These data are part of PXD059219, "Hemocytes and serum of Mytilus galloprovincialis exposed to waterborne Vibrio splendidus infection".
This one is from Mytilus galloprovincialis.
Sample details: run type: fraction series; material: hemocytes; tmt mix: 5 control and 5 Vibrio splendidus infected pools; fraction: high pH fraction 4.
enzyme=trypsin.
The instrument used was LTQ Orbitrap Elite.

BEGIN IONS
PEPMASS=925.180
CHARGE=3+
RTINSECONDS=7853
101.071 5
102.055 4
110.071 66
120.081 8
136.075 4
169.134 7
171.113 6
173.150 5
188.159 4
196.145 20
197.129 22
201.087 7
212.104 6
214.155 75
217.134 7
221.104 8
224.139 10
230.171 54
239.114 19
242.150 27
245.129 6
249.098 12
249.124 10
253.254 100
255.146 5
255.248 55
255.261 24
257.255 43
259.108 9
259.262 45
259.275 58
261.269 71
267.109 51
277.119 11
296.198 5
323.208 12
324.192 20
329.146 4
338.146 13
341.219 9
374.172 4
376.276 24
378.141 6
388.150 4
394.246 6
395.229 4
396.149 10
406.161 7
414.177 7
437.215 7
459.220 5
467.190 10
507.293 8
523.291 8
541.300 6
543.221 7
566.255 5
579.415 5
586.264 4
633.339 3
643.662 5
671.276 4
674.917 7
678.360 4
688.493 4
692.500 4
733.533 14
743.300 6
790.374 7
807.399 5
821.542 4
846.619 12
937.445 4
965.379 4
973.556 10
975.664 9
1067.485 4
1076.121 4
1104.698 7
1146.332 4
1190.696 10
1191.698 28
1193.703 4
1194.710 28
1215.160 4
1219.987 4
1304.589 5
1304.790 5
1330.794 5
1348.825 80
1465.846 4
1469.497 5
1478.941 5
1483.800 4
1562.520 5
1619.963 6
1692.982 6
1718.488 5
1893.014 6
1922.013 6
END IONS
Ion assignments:
m/z 376.276: y1 +K(tmt)
m/z 733.533: y2 +K(tmt)
m/z 846.619: y3 +L
m/z 975.664: y4 +E
m/z 1104.698: y5 +E
m/z 1348.825: y7 +PF
m/z 674.917: y7++
m/z 242.150: b2 +QI
m/z 341.219: b3 +V
m/z 541.300: b5 +AE
m/z 678.360: b6 +H
m/z 807.399: b7 +E
m/z 224.139: b2-H2O
m/z 323.208: b3-H2O
m/z 324.192: b3-NH3
m/z 394.246: b4-H2O
m/z 395.229: b4-NH3
m/z 523.291: b5-H2O
m/z 790.374: b7-NH3
m/z 937.445: b8-NH3
m/z 101.071: a1
m/z 214.155: a2
m/z 338.146: int. AEH
m/z 374.172: int. PFE
m/z 378.141: int. EHE-H2O
m/z 388.150: int. EFE-H2O
m/z 396.149: int. EHE
m/z 406.161: int. EFE
m/z 414.177: int. HEF
m/z 437.215: int. VAEH
m/z 467.190: int. AEHE
m/z 543.221: int. EHEF
m/z 973.556: int. PFEELK(tmt)
m/z 102.055: immonium E
m/z 110.071: immonium H
m/z 120.081: immonium F
m/z 230.171: whole tag
Candidate: QIVAEHEFEAGTLPFEELK(tmt)K(tmt)
Estimated confidence: 0.99
Chemical formula: C122[13C]8H203N27[15N]2O37
Calculated mass: 2772.5104 Da
Backbone bonds with an ion: 11 of 19